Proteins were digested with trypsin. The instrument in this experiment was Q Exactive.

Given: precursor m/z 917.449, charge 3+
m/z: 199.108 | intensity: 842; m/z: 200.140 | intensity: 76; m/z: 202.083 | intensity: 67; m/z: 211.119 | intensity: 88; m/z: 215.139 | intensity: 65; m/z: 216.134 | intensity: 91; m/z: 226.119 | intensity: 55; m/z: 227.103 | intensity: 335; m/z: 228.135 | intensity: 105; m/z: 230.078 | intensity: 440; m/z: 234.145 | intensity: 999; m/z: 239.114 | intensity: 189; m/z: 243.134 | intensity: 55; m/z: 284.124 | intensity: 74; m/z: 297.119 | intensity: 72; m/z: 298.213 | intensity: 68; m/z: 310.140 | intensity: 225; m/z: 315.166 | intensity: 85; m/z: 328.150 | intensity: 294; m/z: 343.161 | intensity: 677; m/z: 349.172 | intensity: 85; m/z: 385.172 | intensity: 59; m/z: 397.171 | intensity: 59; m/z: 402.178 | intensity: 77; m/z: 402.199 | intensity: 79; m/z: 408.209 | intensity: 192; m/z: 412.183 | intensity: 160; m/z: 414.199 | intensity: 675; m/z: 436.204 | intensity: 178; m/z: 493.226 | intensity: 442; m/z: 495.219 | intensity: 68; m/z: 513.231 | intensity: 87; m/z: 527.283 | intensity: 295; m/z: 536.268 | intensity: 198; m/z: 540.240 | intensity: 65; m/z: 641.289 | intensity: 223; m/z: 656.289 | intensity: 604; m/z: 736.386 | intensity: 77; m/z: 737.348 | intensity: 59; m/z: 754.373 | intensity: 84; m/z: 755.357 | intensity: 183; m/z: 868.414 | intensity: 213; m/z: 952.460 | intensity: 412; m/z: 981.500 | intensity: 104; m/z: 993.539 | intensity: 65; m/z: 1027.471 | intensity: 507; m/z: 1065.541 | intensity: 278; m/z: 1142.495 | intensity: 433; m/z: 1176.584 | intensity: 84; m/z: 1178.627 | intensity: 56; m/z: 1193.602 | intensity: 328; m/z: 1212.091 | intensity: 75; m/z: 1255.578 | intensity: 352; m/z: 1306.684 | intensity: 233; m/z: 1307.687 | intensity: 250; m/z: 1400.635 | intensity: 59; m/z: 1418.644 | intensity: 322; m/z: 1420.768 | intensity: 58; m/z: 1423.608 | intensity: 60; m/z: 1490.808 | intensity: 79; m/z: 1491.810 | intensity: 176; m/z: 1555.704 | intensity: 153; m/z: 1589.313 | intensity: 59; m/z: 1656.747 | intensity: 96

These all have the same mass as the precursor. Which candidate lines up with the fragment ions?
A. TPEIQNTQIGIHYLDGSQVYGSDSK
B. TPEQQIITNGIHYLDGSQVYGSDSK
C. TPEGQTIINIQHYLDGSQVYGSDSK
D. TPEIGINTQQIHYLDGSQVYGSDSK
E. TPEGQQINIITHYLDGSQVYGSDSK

Chosen: E (TPEGQQINIITHYLDGSQVYGSDSK).

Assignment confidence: 0.99
Fragment ions: 234.145 = y2, 349.172 = y3, 436.204 = y4, 493.226 = y5, 656.289 = y6, 755.357 = y7, 1027.471 = y10, 1142.495 = y11, 1255.578 = y12, 1418.644 = y13, 1555.704 = y14, 1656.747 = y15, 1212.091 = y22++, 199.108 = b2, 328.150 = b3, 385.172 = b4, 513.231 = b5, 641.289 = b6, 754.373 = b7, 868.414 = b8, 981.500 = b9, 216.134 = y2-H2O, 1400.635 = y13-H2O, 310.140 = b3-H2O, 495.219 = b5-H2O, 737.348 = b7-NH3, 200.140 = IN-CO internal, 211.119 = TH-CO internal, 215.139 = IT internal, 227.103 = PE internal, 228.135 = IN internal, 239.114 = TH internal, 284.124 = PEG internal, 315.166 = SQV internal, 402.178 = THY internal, 412.183 = PEGQ internal, 540.240 = PEGQQ internal